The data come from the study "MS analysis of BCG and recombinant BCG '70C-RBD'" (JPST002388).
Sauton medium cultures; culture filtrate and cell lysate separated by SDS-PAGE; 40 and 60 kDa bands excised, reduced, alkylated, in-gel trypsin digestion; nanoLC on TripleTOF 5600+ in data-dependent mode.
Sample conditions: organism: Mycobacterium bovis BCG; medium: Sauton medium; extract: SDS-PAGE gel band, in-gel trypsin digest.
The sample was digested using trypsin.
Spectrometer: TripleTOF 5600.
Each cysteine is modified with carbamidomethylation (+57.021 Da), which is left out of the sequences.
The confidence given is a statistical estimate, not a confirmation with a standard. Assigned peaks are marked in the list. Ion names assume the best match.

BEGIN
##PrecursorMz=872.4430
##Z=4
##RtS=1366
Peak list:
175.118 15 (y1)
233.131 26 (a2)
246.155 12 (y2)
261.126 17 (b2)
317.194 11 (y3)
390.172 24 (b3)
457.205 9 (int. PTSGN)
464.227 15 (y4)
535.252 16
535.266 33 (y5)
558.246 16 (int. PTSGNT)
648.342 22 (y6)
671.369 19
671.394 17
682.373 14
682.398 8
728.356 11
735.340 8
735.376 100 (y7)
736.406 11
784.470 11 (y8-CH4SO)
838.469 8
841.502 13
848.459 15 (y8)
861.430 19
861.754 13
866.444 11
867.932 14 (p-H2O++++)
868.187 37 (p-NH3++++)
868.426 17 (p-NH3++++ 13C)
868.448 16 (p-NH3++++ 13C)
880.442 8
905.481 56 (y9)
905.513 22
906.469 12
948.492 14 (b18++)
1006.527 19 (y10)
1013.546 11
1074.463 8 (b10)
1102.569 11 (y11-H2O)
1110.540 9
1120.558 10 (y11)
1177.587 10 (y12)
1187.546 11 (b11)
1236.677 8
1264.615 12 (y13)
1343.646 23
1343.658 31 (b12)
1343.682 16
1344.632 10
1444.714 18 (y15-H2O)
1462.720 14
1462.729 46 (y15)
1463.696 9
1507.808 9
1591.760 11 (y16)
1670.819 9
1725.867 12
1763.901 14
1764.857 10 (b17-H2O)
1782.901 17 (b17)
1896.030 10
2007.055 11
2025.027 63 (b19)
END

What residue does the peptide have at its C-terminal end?
R, arginine.

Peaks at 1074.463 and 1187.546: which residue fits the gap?
The difference is 113.083, which corresponds to leucine or isoleucine (L/I), residue mass 113.084.

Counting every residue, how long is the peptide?
34 residues in total.

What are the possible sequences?
M(+15.99)IEQAEADGLLRPGATILEPTSGNTGISLAM(+15.99)AAR - 0.99